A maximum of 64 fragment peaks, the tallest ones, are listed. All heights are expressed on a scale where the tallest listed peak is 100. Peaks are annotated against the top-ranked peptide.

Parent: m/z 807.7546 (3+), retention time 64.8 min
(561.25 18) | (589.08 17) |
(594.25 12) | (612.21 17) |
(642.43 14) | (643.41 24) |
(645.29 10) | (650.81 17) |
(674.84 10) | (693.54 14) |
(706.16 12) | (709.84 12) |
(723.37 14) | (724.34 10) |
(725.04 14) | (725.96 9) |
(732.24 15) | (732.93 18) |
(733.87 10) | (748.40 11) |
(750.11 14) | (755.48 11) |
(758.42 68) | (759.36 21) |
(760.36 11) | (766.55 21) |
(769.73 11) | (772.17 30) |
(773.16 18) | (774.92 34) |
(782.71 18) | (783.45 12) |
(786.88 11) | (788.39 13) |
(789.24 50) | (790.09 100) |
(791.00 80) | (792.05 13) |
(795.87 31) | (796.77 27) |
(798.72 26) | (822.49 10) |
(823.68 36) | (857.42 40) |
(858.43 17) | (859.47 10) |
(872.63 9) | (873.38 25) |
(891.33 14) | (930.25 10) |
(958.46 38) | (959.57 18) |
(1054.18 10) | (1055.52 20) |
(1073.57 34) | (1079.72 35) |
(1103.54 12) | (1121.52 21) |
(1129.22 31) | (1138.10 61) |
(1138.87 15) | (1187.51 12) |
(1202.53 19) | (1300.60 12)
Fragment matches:
- y6, 643.41
- y7 +D, 758.42
- y8 +V, 857.42
- y9 +T, 958.46
- y10 +Y, 1121.52
- y10(2+), 561.25
- y13(2+) +GGL, 674.84
- y15(2+) +TV, 774.92
- b8, 873.38
- b10 +TV, 1073.57
- b12 +GG, 1187.51
- b12(2+), 594.25
- b13 +L, 1300.60
- b13(2+), 650.81
- b22(2+), 1138.10
- y10-H2O, 1103.54
- b10-H2O, 1055.52
- b14-H2O(2+), 723.37
- b16-H2O(2+), 823.68
- b21-H2O(2+), 1079.72
- b22-H2O(2+), 1129.22
- b14(2+) or a7, 732.24
- y7+i, 759.36
- y8+i, 858.43
- y9+i, 959.57
Candidate peptides: {"LSTNENTLTVGGLYTVDPQTAVK": "90%"}
Modified residues: none
Elemental formula: C105H173N27O38
Calculated monoisotopic mass: 2420.2435 Da
Bond coverage: 9 of 22
Neutral mass: 2420.242 Da

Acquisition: Enzymatic digestion was performed using trypsin. The data were collected using CID fragmentation. Fragment m/z values are accurate only to about 0.5.